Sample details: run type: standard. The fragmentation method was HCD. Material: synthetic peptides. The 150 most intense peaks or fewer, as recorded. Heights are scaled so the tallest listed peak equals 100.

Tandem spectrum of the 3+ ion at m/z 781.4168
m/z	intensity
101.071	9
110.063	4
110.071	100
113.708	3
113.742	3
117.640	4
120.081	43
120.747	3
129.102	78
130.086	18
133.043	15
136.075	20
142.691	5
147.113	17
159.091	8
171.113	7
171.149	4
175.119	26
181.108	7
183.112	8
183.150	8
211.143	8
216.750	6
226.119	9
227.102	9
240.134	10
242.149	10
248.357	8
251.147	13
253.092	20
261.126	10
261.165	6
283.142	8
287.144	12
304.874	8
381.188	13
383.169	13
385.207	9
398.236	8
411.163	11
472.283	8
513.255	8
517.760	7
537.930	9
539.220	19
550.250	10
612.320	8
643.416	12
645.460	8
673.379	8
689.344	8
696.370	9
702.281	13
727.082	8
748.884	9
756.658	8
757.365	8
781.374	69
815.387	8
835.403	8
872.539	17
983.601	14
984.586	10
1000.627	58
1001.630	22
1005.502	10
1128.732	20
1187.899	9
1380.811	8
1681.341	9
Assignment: DSAHQYFIHDKPFIRNLLK (confidence 0.99)
Modified residues: none
Chemical formula: C109H164N30O28
Error: -1.9 ppm
Explained intensity: 49%
Measured neutral mass: 2341.229 Da
Stretches of unproven order: D1-H4, F7-I8, P12-I14, R15-L18
What each peak is: immonium Q (101.071), immonium H (110.071), immonium F (120.081), y1-H2O (129.102), y1-NH3 (130.086), immonium Y (136.075), y1 (147.113), internal HDK (381.188), a4 (383.169), b4 (411.163), b5 (539.220), b9^2+ (550.250), y5 (643.416), b6 (702.281), y8-NH3 (983.601), y8 (1000.627), y8 isotope (1001.630), y9 (1128.732), y11 (1380.811)